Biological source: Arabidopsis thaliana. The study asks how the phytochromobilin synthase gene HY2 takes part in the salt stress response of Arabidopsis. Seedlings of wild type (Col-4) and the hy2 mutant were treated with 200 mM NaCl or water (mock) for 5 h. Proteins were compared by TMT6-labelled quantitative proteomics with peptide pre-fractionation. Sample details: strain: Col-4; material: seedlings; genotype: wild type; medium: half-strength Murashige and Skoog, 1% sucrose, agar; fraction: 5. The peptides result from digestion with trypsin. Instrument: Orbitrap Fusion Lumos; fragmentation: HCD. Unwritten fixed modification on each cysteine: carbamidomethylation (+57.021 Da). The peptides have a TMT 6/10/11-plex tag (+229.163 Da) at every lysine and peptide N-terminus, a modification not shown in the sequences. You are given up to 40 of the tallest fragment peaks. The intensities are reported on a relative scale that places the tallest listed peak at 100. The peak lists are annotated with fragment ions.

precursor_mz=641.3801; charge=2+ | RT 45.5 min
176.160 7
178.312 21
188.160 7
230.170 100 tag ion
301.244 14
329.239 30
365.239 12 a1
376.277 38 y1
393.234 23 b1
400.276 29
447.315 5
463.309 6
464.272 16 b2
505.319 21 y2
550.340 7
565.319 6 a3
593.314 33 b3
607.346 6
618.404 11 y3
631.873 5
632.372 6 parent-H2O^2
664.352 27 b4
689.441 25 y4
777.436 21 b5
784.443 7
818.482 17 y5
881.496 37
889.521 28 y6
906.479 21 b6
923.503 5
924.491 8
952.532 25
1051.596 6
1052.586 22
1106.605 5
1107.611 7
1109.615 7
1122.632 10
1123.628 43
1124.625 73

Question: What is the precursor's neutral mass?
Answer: A neutral mass of 1280.746 Da follows from (m/z − 1.00728) × 2.

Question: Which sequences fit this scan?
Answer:
* YAEAIEK (prob. 99%)
Likely co-fragmented peptide: VAPSFSSK/2 at m/z 640.89, with b2 400.276, y2 463.309, y3 550.340, y5 784.443, y6 881.496, y7 952.532